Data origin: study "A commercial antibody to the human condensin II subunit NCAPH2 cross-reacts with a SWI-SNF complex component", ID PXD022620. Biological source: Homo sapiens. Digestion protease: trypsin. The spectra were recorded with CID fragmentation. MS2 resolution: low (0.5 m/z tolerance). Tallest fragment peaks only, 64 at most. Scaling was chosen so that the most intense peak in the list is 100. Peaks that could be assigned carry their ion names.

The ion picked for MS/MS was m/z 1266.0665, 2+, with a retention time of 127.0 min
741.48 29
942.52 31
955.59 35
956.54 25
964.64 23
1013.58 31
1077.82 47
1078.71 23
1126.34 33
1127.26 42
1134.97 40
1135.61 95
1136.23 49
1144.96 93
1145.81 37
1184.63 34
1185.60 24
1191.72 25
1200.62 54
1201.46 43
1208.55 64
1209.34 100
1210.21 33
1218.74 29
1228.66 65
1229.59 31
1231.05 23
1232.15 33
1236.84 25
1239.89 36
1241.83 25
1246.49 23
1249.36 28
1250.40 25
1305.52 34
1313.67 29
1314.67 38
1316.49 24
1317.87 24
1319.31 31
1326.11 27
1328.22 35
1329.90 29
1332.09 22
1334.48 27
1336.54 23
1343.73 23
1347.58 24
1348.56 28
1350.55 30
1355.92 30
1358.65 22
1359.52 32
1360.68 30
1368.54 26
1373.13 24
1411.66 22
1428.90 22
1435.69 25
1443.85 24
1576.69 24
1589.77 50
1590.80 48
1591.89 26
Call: unidentified